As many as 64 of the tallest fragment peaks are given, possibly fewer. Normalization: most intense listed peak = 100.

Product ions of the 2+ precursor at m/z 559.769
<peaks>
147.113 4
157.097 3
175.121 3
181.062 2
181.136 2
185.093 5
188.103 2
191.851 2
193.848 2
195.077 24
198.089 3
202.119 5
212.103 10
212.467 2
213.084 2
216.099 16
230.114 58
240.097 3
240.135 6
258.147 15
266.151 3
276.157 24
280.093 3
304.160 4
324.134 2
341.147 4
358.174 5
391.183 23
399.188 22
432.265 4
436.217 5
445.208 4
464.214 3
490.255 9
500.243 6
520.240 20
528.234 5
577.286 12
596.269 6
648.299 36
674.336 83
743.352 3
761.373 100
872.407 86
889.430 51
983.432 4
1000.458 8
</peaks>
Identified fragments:
147.113,y1
276.157,y2
391.183,y3
490.255,y4
577.286,y5
674.336,y6
761.373,y7
889.430,y8
230.114,b2
358.174,b3
445.208,b4
258.147,y2-18
743.352,y7-18
872.407,y8-17
436.217,y8-18^2+
1000.458,y9-17
500.243,y9-18^2+
212.103,b2-18
341.147,b3-17
202.119,a2
157.097,SP-28 internal
185.093,SP internal
188.103,QS-28 internal
198.089,QS-18 internal
216.099,QS internal
399.188,PSVD internal
528.234,PSVDE internal
Proposed sequence: TQQSPSVDEK - very strong, 99%
Modifications: none
Elemental formula: C45H75N13O20
Calculated mass: 1117.5251 Da
Stretches of unproven order: T1-Q2

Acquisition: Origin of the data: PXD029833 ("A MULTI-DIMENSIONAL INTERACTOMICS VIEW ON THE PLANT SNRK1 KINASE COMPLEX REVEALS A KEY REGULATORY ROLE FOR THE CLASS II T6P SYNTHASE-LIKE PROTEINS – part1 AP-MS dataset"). Taxonomy: Arabidopsis thaliana. The sample was digested using trypsin.